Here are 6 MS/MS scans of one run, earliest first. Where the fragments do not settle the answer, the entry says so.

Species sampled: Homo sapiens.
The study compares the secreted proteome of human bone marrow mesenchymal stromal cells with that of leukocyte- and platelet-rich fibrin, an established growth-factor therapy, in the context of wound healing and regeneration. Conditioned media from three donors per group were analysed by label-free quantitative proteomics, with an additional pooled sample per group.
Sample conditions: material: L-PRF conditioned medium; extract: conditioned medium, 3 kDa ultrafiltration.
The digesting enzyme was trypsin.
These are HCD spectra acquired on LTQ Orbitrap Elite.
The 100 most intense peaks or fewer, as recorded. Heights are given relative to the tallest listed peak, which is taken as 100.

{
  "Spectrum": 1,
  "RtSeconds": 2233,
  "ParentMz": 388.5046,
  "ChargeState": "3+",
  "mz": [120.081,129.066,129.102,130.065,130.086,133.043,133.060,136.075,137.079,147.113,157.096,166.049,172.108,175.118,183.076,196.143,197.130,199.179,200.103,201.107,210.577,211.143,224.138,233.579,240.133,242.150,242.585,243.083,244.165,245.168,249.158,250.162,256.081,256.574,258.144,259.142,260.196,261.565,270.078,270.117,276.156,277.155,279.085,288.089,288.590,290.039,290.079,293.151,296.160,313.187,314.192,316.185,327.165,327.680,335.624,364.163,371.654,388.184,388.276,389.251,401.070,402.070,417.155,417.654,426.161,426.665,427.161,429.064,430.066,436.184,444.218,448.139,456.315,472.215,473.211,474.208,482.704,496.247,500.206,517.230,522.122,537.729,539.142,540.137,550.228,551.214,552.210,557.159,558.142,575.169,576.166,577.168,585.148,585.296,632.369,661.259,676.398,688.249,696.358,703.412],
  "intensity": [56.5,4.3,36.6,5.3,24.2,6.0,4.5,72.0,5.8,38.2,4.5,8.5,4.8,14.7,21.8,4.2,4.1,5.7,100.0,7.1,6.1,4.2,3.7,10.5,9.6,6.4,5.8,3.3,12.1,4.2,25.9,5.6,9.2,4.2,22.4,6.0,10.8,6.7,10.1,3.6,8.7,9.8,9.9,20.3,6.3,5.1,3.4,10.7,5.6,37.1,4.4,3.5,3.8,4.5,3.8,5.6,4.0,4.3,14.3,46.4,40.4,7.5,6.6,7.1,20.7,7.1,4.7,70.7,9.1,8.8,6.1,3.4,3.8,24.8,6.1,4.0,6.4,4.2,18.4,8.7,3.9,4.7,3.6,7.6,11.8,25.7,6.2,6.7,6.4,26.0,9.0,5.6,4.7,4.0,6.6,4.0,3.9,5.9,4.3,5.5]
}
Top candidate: AQLYIDC(+57.02)EK with an aluminium ion in place of three protons (+23.958 Da) (unlocalised) (0.90)
Protein: Thrombospondin-1 (THBS1, P07996)
Identified fragments: {"129.102": "y1-H2O", "130.086": "y1-NH3", "133.043": "imm(C(cam))", "136.075": "imm(Y)", "137.079": "imm(Y) isotope", "147.113": "y1", "172.108": "a2", "183.076": "b2-NH3", "200.103": "b2", "201.107": "b2 isotope", "242.150": "int. QL", "249.158": "int. LY-CO", "250.162": "int. LY-CO isotope", "258.144": "y2-H2O", "276.156": "y2", "277.155": "int. LY", "279.085": "y4-H2O++", "288.089": "y4++", "288.590": "y4++ isotope", "290.079": "int. C(+57.02)E", "296.160": "b3-NH3", "313.187": "b3", "314.192": "b3 isotope", "335.624": "y5-H2O++", "417.155": "y6-H2O++", "417.654": "y6-NH3++", "426.161": "y6++", "426.665": "y6++ isotope", "429.064": "int. D(+23.96)C(+57.02)E", "430.066": "int. D(+23.96)C(+57.02)E isotope", "436.184": "y3", "482.704": "y7++", "537.729": "y8-H2O++", "557.159": "y4-H2O", "558.142": "y4-NH3", "575.169": "y4", "576.166": "int. YID(+23.96)C(+57.02)", "577.168": "int. YID(+23.96)C(+57.02) isotope", "688.249": "y5"}

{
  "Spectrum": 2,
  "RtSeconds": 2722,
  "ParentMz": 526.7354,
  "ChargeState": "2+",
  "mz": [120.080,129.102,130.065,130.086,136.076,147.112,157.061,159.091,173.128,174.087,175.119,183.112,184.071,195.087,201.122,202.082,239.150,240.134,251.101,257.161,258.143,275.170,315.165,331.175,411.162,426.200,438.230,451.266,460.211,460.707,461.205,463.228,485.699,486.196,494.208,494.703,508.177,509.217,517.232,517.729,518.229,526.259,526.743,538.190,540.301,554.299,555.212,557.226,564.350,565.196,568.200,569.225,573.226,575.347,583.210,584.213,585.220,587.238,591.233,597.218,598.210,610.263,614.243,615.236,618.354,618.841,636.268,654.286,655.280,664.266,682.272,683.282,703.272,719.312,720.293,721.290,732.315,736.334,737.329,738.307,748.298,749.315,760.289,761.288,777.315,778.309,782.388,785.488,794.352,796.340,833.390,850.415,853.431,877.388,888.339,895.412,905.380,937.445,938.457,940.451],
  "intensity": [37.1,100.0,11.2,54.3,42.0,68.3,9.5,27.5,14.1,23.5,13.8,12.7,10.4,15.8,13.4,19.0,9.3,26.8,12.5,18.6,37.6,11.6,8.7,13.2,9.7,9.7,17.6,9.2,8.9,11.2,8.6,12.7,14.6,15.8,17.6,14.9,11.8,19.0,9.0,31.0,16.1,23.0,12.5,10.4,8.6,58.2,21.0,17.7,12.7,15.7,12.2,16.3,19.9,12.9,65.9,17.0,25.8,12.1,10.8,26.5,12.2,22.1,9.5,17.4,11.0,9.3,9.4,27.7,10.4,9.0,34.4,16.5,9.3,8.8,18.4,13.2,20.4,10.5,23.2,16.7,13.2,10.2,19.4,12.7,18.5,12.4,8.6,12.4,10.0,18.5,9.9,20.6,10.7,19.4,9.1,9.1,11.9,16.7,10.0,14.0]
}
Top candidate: NSLFEYQK with an aluminium ion in place of three protons (+23.958 Da); the site is not settled (0.90)
Protein: Fibrinogen alpha chain (FGA, P02671)
Identified fragments: {"120.080": "imm(F)", "129.102": "y1-H2O", "130.086": "y1-NH3", "136.076": "imm(Y)", "147.112": "y1", "174.087": "a2", "184.071": "b2-H2O", "202.082": "b2", "257.161": "y2-H2O", "258.143": "y2-NH3", "275.170": "y2", "315.165": "b3", "426.200": "y6++", "438.230": "y3", "460.707": "y7-H2O++", "461.205": "y7-H2O++ isotope", "517.729": "precursor-H2O++", "518.229": "precursor-H2O++ isotope", "573.226": "y4-H2O", "587.238": "a5", "591.233": "y4", "597.218": "b5-H2O", "598.210": "b5-NH3", "615.236": "b5", "720.293": "y5-H2O", "738.307": "y5", "760.289": "b6-H2O", "761.288": "b6-H2O isotope", "778.309": "b6", "833.390": "y6-H2O", "888.339": "b7-H2O"}

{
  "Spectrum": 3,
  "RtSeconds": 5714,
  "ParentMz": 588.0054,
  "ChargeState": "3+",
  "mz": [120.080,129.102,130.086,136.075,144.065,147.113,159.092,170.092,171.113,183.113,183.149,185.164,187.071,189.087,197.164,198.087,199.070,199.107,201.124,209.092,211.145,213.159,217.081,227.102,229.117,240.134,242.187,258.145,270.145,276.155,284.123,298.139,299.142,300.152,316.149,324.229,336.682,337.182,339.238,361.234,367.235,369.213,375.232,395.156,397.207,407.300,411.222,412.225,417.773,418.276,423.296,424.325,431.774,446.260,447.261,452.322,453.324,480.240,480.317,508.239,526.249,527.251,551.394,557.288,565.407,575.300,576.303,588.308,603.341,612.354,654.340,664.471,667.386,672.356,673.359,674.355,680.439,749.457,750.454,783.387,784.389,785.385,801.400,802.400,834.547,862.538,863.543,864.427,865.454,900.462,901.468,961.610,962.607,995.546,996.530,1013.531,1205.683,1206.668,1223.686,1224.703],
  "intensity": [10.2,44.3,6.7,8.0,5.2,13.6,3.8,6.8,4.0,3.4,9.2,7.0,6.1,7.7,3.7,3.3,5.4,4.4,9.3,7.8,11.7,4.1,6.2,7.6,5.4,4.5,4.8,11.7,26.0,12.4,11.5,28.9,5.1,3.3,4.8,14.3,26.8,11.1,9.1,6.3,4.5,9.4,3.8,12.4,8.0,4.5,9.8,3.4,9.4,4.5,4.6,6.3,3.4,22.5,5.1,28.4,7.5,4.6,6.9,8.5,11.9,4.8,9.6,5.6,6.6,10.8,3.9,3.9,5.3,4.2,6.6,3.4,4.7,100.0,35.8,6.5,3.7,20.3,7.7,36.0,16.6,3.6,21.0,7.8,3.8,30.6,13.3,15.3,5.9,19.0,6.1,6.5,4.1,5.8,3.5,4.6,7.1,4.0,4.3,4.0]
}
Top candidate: no confident match

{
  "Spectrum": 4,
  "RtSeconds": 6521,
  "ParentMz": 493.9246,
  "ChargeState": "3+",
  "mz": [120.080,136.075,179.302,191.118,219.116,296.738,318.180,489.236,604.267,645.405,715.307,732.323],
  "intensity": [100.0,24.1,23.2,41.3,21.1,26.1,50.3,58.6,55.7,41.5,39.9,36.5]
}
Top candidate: AFVIFGIQDGEQR (0.90)
Mods: none | Calculated mass: 1478.7518 Da | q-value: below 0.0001 | Protein: Complement C3 (C3, P01024) | Specificity: one end was not made by the enzyme
Identified fragments: {"120.080": "imm(F)", "191.118": "a2", "219.116": "b2", "318.180": "b3", "489.236": "y4", "604.267": "y5", "715.307": "y6-NH3", "732.323": "y6"}

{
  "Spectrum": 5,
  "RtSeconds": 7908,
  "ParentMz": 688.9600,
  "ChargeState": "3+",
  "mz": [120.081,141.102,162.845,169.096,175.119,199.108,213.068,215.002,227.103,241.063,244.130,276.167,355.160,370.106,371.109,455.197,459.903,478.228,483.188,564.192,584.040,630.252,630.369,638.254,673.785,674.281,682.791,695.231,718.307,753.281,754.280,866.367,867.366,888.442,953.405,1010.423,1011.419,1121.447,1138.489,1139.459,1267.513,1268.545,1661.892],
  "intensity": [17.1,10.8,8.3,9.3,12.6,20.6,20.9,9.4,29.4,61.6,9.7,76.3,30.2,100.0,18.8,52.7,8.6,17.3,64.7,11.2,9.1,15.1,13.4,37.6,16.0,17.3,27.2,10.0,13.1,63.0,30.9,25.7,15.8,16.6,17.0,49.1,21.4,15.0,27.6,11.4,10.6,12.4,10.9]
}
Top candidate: C(+39.99)PELFAPEQGSLDC(+57.02)SDTR (0.75)
Identified fragments: {"120.081": "imm(F)", "141.102": "int. AP-CO", "169.096": "int. AP", "175.119": "y1", "199.108": "int. PE-CO", "213.068": "a2", "227.103": "int. PE", "241.063": "b2", "276.167": "y2", "355.160": "int. PEQ", "370.106": "b3", "371.109": "b3 isotope", "455.197": "a4", "478.228": "y4", "483.188": "b4", "630.252": "b5", "638.254": "y5", "673.785": "y12-H2O++", "674.281": "y12-NH3++", "682.791": "y12++", "718.307": "y13++", "753.281": "y6", "754.280": "y6 isotope", "866.367": "y7", "867.366": "y7 isotope", "953.405": "y8", "1010.423": "y9", "1011.419": "y9 isotope", "1121.447": "y10-NH3", "1138.489": "y10", "1267.513": "y11"}

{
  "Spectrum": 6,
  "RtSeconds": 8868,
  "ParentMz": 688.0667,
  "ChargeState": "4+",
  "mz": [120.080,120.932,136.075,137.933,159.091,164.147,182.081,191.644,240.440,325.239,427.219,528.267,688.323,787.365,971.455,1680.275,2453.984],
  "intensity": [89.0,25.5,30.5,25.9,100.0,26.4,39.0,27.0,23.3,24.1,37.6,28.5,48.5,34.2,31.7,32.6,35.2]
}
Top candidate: TPEVTC(+57.02)VVVDVSHEDPEVQFNWY (0.60)
Identified fragments: {"120.080": "imm(F)", "136.075": "imm(Y)", "159.091": "imm(W)", "182.081": "y1", "427.219": "b4", "528.267": "b5", "787.365": "b7"}